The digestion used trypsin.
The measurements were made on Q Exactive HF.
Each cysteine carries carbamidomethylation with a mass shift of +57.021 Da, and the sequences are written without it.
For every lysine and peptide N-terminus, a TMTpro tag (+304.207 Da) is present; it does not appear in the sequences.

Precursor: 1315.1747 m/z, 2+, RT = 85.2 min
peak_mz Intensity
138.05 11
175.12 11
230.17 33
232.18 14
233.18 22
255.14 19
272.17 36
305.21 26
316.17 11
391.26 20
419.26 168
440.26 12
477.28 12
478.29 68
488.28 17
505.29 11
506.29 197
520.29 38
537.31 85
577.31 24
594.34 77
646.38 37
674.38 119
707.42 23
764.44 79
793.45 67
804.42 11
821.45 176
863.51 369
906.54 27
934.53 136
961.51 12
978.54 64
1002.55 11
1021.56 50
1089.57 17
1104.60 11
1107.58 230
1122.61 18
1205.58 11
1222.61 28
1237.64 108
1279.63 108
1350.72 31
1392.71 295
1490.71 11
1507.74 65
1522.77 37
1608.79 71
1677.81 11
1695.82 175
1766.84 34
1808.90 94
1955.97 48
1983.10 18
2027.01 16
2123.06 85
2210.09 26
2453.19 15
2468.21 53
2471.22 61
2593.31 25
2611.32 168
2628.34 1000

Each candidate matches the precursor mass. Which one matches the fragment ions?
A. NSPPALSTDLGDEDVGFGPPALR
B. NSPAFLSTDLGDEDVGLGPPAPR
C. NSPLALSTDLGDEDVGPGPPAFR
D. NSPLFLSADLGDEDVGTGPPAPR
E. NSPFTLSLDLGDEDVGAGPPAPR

Result: B, NSPAFLSTDLGDEDVGLGPPAPR. Matched b and y fragment ions: 4 for A, 30 for B, 4 for C, 10 for D and 10 for E.

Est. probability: 99%
Fragment matches:
175.12 → y1+ +R
272.17 → y2+ +P
440.26 → y4+ +PA
537.31 → y5+ +P
594.34 → y6+ +G
707.42 → y7+ +L
764.44 → y8+ +G
863.51 → y9+ +V
978.54 → y10+ +D
1107.58 → y11+ +E
1222.61 → y12+ +D
1279.63 → y13+ +G
1392.71 → y14+ +L
1507.74 → y15+ +D
1608.79 → y16+ +T
1695.82 → y17+ +S
1808.90 → y18+ +L
1955.97 → y19+ +F
2027.01 → y20+ +A
419.26 → b1+ +N
506.29 → b2+ +S
674.38 → b4+ +PA
821.45 → b5+ +F
934.53 → b6+ +L
1021.56 → b7+ +S
1122.61 → b8+ +T
1237.64 → b9+ +D
1350.72 → b10+ +L
1522.77 → b12+ +GD
1766.84 → b14+ +ED
255.14 → y2-NH3+
520.29 → y5-NH3+
577.31 → y6-NH3+
961.51 → y10-NH3+
1089.57 → y11-H2O+
1205.58 → y12-NH3+
1490.71 → y15-NH3+
1677.81 → y17-H2O+
488.28 → b2-H2O+
804.42 → b5-NH3+
1104.60 → b8-H2O+
391.26 → a1+
478.29 → a2+
646.38 → a4+
793.45 → a5+
906.54 → a6+
316.17 → int. PAF
305.21 → cleaved tag